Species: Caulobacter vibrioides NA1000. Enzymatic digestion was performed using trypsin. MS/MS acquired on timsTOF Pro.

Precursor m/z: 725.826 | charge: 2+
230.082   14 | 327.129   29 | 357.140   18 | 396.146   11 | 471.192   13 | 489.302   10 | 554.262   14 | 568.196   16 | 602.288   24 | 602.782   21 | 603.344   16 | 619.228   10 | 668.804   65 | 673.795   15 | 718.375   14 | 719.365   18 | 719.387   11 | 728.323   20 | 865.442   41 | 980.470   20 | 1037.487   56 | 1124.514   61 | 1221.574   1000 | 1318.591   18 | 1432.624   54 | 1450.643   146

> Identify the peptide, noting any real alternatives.
NDPSGDFDNLGATK (99%)

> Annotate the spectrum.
[(489.302, "y5"), (603.344, "y6"), (718.375, "y7"), (865.442, "y8"), (980.470, "y9"), (1037.487, "y10"), (1124.514, "y11"), (1221.574, "y12"), (668.804, "y13^2"), (327.129, "b3"), (602.288, "y12-H2O^2"), (602.782, "y12-NH3^2"), (1318.591, "y13-H2O"), (396.146, "b4-H2O"), (568.196, "b6-H2O"), (1450.643, "parent"), (357.140, "int DPSG")]

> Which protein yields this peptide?
TonB-dependent receptor (CCNA_01859, A0A0H3C8C8), residues 517 to 530.

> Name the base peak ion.
Peak m/z 1221.574 -> y12: the last 12 residues (PSGDFDNLGATK), charge 1+.

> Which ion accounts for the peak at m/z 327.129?
The signal at m/z 327.129 corresponds to b3, namely the first 3 residues (NDP), charge 1+.

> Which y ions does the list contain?
y5, y6, y7, y8, y9, y10, y11, y12 and y13.